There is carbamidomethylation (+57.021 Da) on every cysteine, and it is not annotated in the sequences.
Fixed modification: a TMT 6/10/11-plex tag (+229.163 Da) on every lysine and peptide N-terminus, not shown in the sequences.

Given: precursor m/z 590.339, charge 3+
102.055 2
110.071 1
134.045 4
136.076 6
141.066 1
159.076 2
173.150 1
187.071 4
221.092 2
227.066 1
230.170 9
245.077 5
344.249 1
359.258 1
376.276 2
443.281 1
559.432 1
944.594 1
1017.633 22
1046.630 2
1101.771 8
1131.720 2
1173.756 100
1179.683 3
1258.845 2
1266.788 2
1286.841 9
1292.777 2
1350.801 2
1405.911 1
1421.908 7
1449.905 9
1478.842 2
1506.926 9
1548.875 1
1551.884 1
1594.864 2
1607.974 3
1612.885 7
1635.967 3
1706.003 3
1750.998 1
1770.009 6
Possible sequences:
#1 KKNDIYGED (prob. 0.98)
Monoisotopic mass: 1767.9975 Da; Share of listed intensity explained: 69%; Backbone bonds with an ion: 5 of 8; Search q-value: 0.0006; Neutral mass: 1767.995 Da
Fragment annotation: [(134.045, "y1"), (1173.756, "b4"), (1286.841, "b5"), (1449.905, "b6"), (1506.926, "b7"), (1635.967, "b8"), (245.077, "y2-H2O"), (559.432, "a1"), (1258.845, "a5"), (1421.908, "a6"), (1607.974, "a8"), (159.076, "int. GE-CO"), (187.071, "int. GE"), (221.092, "int. YG"), (102.055, "E immonium"), (136.076, "Y immonium"), (230.170, "intact tag")]

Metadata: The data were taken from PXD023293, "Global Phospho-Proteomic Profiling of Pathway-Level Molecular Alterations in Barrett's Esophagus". Derived from Homo sapiens. Protease used: trypsin. MS/MS acquired on Q Exactive HF-X. Charge deconvolution was applied to those fragments whose charge was readable.